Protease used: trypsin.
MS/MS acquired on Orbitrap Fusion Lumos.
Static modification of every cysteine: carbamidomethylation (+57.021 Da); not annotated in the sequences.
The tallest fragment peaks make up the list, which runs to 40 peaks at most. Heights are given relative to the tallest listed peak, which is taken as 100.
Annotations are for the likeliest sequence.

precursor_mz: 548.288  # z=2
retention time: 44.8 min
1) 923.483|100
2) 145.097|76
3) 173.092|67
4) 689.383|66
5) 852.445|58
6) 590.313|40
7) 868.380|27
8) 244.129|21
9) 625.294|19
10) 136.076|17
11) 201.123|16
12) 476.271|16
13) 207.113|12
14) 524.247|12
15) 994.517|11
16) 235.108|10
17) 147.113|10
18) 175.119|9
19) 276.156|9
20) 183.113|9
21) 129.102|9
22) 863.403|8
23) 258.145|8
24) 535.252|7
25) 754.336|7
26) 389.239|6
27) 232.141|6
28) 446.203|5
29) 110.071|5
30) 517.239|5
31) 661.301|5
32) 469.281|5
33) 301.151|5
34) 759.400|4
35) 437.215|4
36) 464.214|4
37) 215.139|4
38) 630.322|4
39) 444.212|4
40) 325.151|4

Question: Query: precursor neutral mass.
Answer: 1094.561 Da = 2 × (m/z − 1.00728).

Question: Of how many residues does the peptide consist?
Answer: Peptide length = 10 residues.

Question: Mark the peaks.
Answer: {"y1 +K": 147.113, "y2 +E": 276.156, "y3 +I": 389.239, "y4 +S": 476.271, "y5 +N": 590.313, "y6 +V": 689.383, "y7 +Y": 852.445, "y8 +A": 923.483, "y9 +A": 994.517, "b2 +TA": 173.092, "b3 +A": 244.129, "y1-H2O": 129.102, "y2-H2O": 258.145, "a2": 145.097, "int. SI-H2O": 183.113, "int. SI": 201.123, "int. AY-CO": 207.113, "int. AY": 235.108, "int. VNS": 301.151, "int. NSIE": 444.212, "int. YVNS": 464.214, "immonium Y": 136.076}

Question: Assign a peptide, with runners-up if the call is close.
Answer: TAAYVNSIEK
Est. probability: 0.99
Alternative assignments: -

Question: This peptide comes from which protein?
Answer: glutamate dehydrogenase [NAD(P)(+)] (g.39802, A0A1B6EYJ5, Cuerna arida), residues 527 to 536 (other genes whose proteins hold it: 1).

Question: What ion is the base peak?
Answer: You are looking at y8 at m/z 923.483, which corresponds to the last 8 residues (AYVNSIEK), charge 1+.

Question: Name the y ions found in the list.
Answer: y1, y2, y3, y4, y5, y6, y7, y8 and y9.

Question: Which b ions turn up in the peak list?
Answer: b2 and b3.